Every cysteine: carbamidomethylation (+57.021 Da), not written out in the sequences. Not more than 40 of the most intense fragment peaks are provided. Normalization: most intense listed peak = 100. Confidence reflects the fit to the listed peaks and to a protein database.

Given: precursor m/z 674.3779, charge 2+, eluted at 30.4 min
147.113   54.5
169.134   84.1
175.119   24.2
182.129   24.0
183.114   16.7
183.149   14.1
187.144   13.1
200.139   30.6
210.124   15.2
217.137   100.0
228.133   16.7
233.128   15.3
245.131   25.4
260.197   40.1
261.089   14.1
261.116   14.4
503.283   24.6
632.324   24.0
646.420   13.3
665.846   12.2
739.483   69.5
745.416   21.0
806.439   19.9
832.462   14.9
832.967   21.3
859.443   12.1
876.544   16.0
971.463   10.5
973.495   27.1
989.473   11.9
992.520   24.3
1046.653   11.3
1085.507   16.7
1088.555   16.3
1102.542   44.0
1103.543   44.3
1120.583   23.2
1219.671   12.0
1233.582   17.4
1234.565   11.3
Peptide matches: {"KVQWCSLSVIK": "99%"}
Molecular formula: C61H102N16O16S
Monoisotopic mass: 1346.7380 Da
Bond coverage: 8 of 10
Organism: Homo sapiens
Order not shown by the fragments: S6-S8
Peak annotations: 147.113 = y1, 1103.543 = y9-NH3, 260.197 = y2, 992.520 = y8, 1120.583 = y9, 806.439 = y7, 1088.555 = b9, 646.420 = y6, 1219.671 = y10, 989.473 = b8, 971.463 = b8-H2O

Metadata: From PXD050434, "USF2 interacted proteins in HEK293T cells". The origin of the sample is Homo sapiens. Experimental condition: strain: HEK293T; material: cells; genotype: overexpression of GFP-USF2; treatment: GFP-Trap pull-down (bait GFP-USF2); extract: GFP-Trap eluate. Enzyme used for proteolysis: trypsin. Which instrument and fragmentation? Orbitrap Exploris 240 and HCD.